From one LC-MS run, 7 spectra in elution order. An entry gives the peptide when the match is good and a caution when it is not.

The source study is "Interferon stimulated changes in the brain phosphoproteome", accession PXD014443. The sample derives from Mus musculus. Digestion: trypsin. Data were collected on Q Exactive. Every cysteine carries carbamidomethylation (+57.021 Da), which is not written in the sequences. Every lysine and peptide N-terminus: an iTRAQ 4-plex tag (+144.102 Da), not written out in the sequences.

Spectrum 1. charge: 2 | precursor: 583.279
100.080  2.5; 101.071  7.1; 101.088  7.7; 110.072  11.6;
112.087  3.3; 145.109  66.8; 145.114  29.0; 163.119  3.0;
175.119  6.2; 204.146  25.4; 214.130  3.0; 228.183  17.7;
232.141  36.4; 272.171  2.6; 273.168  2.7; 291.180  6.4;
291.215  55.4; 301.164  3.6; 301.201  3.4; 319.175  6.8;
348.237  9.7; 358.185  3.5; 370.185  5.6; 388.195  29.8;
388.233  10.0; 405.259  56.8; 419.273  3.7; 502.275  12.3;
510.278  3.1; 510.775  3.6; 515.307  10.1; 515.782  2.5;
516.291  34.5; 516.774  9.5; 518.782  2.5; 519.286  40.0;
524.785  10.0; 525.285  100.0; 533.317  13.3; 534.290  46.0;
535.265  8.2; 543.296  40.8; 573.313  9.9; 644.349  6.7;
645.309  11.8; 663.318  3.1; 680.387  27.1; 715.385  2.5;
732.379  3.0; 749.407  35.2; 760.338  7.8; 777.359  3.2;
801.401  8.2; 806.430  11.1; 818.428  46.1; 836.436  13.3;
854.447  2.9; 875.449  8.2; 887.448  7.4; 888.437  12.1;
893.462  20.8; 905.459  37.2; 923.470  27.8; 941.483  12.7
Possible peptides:
1) SSS(ph)FQNK - 0.98
Intensity explained: 46%
Fragment matches:
  145.11 intact tag
  405.26 y2
  291.22 y1
  534.29 parent-H3PO4²⁺
  232.14 b1
  749.41 y5-H3PO4
  516.29 y3-NH3
  388.20 b3-H3PO4
  680.39 y4
  204.15 a1
  533.32 y3
  836.44 y6-H3PO4
  515.31 y3-H2O
  388.23 y2-NH3
  535.27 b4-H3PO4
  101.07 imm. Q
  319.18 b2
  291.18 a2
  301.16 b2-H2O
  777.36 b6-H3PO4
  663.32 b5-H3PO4

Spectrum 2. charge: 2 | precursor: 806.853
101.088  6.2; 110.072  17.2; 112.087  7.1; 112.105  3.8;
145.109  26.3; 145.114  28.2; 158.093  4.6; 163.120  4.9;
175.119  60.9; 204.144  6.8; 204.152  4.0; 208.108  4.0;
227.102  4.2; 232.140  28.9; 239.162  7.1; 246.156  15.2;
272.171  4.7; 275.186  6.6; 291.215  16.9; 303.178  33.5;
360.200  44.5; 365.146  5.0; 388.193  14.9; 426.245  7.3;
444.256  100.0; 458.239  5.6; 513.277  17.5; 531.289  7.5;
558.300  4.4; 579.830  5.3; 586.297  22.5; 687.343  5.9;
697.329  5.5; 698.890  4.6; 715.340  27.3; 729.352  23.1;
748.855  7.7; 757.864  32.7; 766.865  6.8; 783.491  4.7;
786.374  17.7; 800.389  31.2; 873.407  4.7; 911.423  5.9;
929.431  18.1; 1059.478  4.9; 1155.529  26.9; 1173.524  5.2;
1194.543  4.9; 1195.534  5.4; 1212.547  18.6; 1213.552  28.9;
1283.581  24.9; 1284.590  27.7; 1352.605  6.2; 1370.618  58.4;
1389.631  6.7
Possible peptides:
1) SAGPEEASES(ph)PTAR - 0.98
Intensity explained: 70% | Source protein: BCL-6 corepressor-like protein 1 (Bcorl1, A2AQH4)
Fragment matches:
  444.26 y4
  175.12 y1
  360.20 b3
  303.18 b2
  757.86 parent-H3PO4²⁺
  800.39 y8-H3PO4
  232.14 b1
  1284.59 y13-H3PO4 iso1
  715.34 b6
  1155.53 y11-H3PO4
  145.11 intact tag
  1283.58 y13-H3PO4
  729.35 y7-H3PO4
  586.30 b5
  1212.55 y12-H3PO4
  929.43 y9-H3PO4
  786.37 b7
  513.28 y5-H3PO4
  246.16 y2
  426.25 y4-H2O
  112.09 imm. R-NH3
  204.14 a1
  275.19 a2
  687.34 a6
  697.33 b6-H2O
  873.41 b8
  158.09 y1-NH3
  558.30 a5
  227.10 internal PE

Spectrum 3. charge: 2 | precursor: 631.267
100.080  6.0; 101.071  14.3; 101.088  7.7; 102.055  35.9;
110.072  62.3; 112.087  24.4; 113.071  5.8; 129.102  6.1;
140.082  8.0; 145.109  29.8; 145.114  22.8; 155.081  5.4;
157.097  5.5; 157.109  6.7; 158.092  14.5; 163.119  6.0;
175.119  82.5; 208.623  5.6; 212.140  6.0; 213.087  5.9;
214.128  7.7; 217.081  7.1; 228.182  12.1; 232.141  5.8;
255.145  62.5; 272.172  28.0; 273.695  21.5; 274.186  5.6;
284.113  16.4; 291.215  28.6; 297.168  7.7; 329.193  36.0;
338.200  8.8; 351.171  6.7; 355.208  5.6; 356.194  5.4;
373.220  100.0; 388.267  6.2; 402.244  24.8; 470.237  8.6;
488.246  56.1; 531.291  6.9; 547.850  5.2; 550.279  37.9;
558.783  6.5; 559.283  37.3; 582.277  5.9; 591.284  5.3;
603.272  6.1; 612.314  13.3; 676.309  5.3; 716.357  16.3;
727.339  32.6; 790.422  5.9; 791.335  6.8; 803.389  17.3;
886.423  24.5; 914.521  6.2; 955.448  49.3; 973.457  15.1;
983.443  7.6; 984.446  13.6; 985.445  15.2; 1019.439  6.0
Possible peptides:
1) S(ph)M(ox)SIDDTPR - 0.60
2) SM(ox)S(ph)IDDTPR - 0.40
The fragments leave the site open.
Source protein: Dedicator of cytokinesis protein 7 (Dock7, Q8R1A4)
Fragment matches, assuming the first:
  373.22 y3
  175.12 y1
  255.15 y2-NH3
  488.25 y4
  145.11 intact tag
  272.17 y2
  886.42 y8-CH4SO
  112.09 imm. R-NH3
  803.39 y7
  284.11 a1
  716.36 y6
  158.09 y1-NH3
  470.24 y4-H2O
  791.34 b6-H3PO4
  157.11 y1-H2O
  603.27 y5
  582.28 parent-H3PO4²⁺
  355.21 y3-H2O
  356.19 y3-NH3
  676.31 b5-H3PO4

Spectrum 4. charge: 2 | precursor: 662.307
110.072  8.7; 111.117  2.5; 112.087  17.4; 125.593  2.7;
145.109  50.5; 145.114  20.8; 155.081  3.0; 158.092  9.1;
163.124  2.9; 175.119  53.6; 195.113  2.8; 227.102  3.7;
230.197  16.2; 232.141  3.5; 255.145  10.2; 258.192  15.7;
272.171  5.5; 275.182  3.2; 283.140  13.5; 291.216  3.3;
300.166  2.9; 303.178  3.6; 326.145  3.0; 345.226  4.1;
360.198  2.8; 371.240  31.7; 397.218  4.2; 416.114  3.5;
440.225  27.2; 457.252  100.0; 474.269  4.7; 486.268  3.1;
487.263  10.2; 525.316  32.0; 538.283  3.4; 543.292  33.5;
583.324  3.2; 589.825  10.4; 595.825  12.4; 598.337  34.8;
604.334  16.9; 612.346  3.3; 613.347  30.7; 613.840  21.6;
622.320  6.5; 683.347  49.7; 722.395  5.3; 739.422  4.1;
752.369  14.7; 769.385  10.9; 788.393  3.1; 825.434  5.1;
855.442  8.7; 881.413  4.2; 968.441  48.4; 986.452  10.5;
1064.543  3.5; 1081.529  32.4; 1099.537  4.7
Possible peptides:
1) ISES(ph)PEPGQR - 0.99
Intensity explained: 56% | Source protein: Transcription regulator protein BACH1 (Bach1, P97302)
Fragment matches:
  457.25 y4
  175.12 y1
  145.11 intact tag
  683.35 y6
  968.44 y9-H3PO4
  543.29 b4-H3PO4
  440.23 y4-NH3
  112.09 imm. R-NH3
  230.20 a1
  258.19 b1
  752.37 y7-H3PO4
  283.14 internal PGQ
  769.39 b6-H3PO4
  158.09 y1-NH3
  474.27 b3
  881.41 y8-H3PO4
  345.23 b2
  227.10 internal PE
  303.18 y2
  155.08 internal PG
  360.20 y3

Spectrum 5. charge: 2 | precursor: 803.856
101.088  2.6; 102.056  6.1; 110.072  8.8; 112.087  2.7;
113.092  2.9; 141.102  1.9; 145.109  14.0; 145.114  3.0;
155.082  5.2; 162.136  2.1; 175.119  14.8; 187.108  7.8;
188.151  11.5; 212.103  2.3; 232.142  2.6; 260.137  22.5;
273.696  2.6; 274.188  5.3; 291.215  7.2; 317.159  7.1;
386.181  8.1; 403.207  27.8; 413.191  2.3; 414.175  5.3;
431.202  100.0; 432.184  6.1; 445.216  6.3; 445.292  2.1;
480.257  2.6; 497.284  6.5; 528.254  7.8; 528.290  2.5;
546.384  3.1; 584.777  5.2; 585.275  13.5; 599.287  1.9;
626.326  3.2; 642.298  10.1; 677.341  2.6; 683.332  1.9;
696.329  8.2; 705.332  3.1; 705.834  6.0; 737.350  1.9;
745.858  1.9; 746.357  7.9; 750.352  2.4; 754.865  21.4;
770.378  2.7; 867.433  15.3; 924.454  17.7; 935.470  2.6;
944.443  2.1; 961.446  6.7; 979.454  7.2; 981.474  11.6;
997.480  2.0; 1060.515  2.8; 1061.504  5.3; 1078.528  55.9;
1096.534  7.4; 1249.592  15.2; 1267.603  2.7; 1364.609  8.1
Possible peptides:
1) DGNPGGPGSERGPS(ph)V - 0.99
Intensity explained: 70% | Source protein: U5 small nuclear ribonucleoprotein TSSC4 (Tssc4, Q9JHE7)
Fragment matches:
  431.20 b3
  1078.53 y12-H3PO4
  403.21 a3
  260.14 b1
  754.87 parent-H3PO4²⁺
  924.45 y10-H3PO4
  867.43 y9-H3PO4
  1249.59 y14-H3PO4
  145.11 intact tag
  585.28 b5
  981.47 y11-H3PO4
  642.30 b6
  696.33 b14-H3PO4²⁺
  187.11 y2-H3PO4
  528.25 b4
  317.16 b2
  497.28 y5-H3PO4
  102.06 imm. E
  414.18 b3-NH3
  584.78 b11²⁺
  155.08 internal PG
  626.33 y6-H3PO4
  770.38 y8-H3PO4
  112.09 imm. R-NH3
  232.14 a1
  413.19 b3-H2O
  212.10 internal NP

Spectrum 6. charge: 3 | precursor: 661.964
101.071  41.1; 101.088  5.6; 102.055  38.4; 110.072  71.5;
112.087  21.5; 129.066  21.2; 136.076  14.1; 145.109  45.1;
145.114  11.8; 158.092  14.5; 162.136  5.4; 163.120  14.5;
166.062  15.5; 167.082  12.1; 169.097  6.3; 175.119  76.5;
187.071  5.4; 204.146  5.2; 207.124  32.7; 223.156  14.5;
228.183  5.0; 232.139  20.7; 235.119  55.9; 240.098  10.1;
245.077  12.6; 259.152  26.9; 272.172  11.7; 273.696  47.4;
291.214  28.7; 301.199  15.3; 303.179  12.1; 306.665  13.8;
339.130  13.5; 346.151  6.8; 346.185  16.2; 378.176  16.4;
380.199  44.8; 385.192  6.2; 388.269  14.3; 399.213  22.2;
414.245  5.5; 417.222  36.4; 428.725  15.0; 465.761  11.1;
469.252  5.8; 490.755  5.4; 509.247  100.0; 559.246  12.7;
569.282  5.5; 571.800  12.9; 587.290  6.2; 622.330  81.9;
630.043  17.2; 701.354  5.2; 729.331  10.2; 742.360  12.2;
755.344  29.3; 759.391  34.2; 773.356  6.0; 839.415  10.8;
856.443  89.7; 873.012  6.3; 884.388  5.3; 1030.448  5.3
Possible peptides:
1) NSATS(ph)ADEQPHIGNYR - 0.75
2) NSAT(ph)SADEQPHIGNYR - 0.20
The fragments leave the site open.
Source protein: Serine/threonine-protein kinase MARK2 (Mark2, Q05512)
Fragment matches, assuming the first:
  509.25 y4
  856.44 y7
  622.33 y5
  175.12 y1
  110.07 imm. H
  235.12 internal PH
  145.11 intact tag
  380.20 y6²⁺
  101.07 imm. Q
  102.06 imm. E
  417.22 b3
  759.39 y6
  207.12 internal PH-CO
  259.15 b1
  399.21 b3-H2O
  112.09 imm. R-NH3
  346.19 b2
  428.73 y7²⁺
  158.09 y1-NH3
  136.08 imm. Y
  245.08 internal DE
  742.36 y6-NH3
  839.42 y7-NH3
  587.29 b5-H3PO4
  773.36 b7-H3PO4
  187.07 internal AD
  1030.45 b9-H3PO4

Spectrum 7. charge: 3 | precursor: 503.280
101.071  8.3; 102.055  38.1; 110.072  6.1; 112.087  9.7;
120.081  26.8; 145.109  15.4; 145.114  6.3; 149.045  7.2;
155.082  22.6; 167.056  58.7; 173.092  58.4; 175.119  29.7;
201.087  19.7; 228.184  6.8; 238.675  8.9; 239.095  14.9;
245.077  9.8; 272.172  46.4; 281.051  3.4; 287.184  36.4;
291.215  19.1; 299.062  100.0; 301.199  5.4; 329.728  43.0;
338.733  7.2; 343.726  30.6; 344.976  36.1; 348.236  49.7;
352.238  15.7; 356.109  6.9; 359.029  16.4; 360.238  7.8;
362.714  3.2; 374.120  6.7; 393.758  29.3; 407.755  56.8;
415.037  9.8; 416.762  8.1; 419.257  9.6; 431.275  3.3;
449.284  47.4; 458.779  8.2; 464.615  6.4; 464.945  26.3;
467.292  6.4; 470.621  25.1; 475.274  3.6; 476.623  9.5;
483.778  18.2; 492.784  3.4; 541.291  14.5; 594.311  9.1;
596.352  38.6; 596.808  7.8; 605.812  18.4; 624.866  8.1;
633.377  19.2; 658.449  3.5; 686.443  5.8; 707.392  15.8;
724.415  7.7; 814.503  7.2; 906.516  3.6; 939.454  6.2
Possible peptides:
1) SKS(ph)LQFTGK - 0.60
2) S(ph)KSLQFTGK - 0.40
The fragments leave the site open.
Source protein: SUN domain-containing ossification factor (Suco, Q8C341)
Fragment matches, assuming the first:
  407.76 b5-H3PO4²⁺
  348.24 y2
  449.28 y3
  596.35 y4
  287.18 b3-H3PO4²⁺
  343.73 b4-H3PO4²⁺
  120.08 imm. F
  470.62 parent-H3PO4³⁺
  291.22 y1
  145.11 intact tag
  101.07 imm. Q
  724.42 y5
  814.50 b5-H3PO4
  686.44 b4-H3PO4
  906.52 y7-H3PO4
  431.28 y3-H2O